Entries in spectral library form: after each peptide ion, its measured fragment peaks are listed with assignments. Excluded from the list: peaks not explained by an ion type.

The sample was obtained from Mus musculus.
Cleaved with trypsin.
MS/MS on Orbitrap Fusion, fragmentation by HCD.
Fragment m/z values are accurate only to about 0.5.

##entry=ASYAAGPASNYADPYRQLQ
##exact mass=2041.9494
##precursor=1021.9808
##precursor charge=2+
#m/z, 相対強度, 帰属
136.06, 0.44, immonium Y
146.97, 0.22, y(1)
304.08, 0.20, b(3)-H2O
322.13, 0.26, b(3)
365.15, 0.19, a(4)
393.09, 0.26, b(4)
464.28, 0.20, b(5)
544.23, 0.18, y(4)
753.13, 0.19, y(13)-H2O++
776.58, 0.17, b(9)
790.31, 0.30, y(14)++
804.41, 1.00, y(6)
805.40, 0.52, y(6) isotope
861.53, 0.20, y(16)++
919.40, 0.25, y(7)
990.51, 0.41, y(8)
1153.55, 0.20, y(9)
1267.64, 0.19, y(10)
1354.68, 0.30, y(11)
1522.60, 0.24, y(13)
1579.80, 0.36, y(14)
1580.73, 0.23, y(14) isotope
Reliability: 0.99

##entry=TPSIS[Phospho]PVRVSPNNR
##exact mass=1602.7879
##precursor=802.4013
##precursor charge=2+
#m/z, 相対強度, 帰属
500.34, 0.01, y(4)
519.99, 0.08, y(9)++
587.36, 0.01, y(5)
654.61, 0.10, y(12)-H3PO4++
703.60, 0.21, y(12)++
753.67, 1.00, prec-H3PO4++
793.67, 0.26, prec-H2O++
Reliability: 0.90